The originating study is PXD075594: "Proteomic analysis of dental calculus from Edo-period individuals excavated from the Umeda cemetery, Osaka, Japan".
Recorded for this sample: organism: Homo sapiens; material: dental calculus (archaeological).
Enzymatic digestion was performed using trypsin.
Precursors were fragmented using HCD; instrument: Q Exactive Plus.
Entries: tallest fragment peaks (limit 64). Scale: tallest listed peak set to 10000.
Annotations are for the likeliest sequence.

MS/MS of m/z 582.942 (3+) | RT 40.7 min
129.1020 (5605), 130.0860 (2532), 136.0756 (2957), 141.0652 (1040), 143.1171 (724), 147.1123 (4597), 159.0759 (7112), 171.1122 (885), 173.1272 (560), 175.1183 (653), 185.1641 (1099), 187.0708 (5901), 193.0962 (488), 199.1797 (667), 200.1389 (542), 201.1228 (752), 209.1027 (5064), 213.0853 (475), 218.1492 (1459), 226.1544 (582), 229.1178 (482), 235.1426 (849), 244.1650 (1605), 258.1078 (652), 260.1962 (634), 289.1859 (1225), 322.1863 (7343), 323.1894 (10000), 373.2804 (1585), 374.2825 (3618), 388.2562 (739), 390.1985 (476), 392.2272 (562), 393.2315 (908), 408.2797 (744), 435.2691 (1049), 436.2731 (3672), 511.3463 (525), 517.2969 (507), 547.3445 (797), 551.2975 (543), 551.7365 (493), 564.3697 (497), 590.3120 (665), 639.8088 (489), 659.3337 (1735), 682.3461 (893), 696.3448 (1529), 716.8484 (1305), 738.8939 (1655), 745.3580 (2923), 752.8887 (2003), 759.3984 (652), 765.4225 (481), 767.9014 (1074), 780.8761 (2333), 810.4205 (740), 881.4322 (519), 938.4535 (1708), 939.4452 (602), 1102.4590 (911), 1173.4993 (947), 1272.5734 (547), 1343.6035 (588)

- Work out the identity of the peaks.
  147.11  y(1) +K
218.15  y(2) +A
289.19  y(3) +A
388.26  y(4) +V
517.30  y(5) +E
551.30  y(10)^2
659.33  y(12)^2 +SQ(deam)
716.85  y(13)^2 +D
745.36  y(14)^2 +G
780.88  y(15)^2 +A
187.07  b(2) +DA
258.11  b(3) +A
129.10  y(1)-H2O
130.09  y(1)-NH3
200.14  y(2)-H2O
201.12  y(2)-NH3
159.08  a(2)

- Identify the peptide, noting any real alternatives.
  1. DAAGDSQ(deam)REEAVEVAAK 95%

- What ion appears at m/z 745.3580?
  m/z 745.3580 is labelled y(14)^2, which refers to the last 14 residues (GDSQREEAVEVAAK), charge 2+.